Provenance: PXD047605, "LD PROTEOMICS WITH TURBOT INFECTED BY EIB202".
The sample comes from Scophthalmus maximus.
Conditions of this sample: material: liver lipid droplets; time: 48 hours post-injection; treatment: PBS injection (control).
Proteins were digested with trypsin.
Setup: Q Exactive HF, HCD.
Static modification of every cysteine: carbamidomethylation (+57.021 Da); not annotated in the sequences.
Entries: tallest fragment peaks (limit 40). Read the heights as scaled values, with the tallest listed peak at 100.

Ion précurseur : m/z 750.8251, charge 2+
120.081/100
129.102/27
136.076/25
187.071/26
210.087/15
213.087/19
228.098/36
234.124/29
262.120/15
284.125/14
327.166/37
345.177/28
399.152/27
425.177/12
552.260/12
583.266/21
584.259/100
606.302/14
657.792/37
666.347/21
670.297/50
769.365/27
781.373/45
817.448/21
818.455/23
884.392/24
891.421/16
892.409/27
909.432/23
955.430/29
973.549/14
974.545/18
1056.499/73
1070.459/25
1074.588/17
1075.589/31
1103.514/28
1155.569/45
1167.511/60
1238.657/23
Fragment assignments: 583.27 [y5], 670.30 [y6 +S], 769.37 [y7 +V], 884.39 [y8 +D], 955.43 [y9 +A], 1070.46 [y10 +D], 1167.51 [y11 +P], 584.26 [y11(2+)], 657.79 [y12(2+) +F], 187.07 [b2 +GE], 606.30 [y6-CH4SO], 1103.51 [y11-CH4SO], 552.26 [y11-CH4SO(2+)], 213.09 [internal-PD], 284.13 [internal-PDA], 399.15 [internal-PDAD], 120.08 [imm(F)]
Shortlist: {"GEFPDADVSGFM(+15.99)GR": "very high, 99%"}
Explained intensity: 50%
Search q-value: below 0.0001
Neutral mass: 1499.636 Da
Likely co-fragmented peptide: GSTVVFQDGSFVEK/2 at m/z 750.37, with 345.18 [b4], 666.35 [y6], 781.37 [y7], 891.42 [b9], 909.43 [y8], 1056.50 [y9], 1155.57 [y10]